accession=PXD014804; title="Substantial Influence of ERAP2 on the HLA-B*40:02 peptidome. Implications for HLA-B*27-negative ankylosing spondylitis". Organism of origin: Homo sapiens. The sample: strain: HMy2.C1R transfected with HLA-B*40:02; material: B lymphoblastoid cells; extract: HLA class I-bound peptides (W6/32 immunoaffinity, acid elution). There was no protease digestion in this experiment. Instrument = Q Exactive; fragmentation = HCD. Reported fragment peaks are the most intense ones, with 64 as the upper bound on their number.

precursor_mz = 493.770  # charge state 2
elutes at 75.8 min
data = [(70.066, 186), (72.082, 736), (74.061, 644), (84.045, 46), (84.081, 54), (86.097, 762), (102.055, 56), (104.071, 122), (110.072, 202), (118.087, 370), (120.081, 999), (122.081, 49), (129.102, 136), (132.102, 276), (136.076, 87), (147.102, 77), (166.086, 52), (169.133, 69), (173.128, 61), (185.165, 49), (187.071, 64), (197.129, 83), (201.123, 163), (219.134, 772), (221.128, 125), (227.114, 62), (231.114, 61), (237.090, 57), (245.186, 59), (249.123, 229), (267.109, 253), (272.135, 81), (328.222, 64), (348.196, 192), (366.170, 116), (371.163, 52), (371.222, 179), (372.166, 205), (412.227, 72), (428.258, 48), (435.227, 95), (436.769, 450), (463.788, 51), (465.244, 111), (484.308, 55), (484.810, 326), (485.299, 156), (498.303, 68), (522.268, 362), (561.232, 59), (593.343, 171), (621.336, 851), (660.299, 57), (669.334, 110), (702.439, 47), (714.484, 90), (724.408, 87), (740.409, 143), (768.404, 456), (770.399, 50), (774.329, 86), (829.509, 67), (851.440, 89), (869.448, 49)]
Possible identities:
  HEVVGVFTV (99%)
Elemental formula: C46H71N11O13
Matched intensity: 60%
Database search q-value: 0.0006
Interpreted peaks: {"imm F": 120.081, "b6": 621.336, "y2": 219.134, "imm V": 72.082, "imm T": 74.061, "b7": 768.404, "y1": 118.087, "b5": 522.268, "b2": 267.109, "int. FT": 249.123, "imm H": 110.072, "y3-H2O": 348.196, "a6": 593.343, "y2-H2O": 201.123, "a7": 740.409, "int. FT-CO": 221.128, "b3": 366.170, "b4": 465.244, "b8++": 435.227, "b8-H2O": 851.440, "int. FT-H2O": 231.114, "imm E": 102.055, "b8": 869.448, "imm E-H2O": 84.045}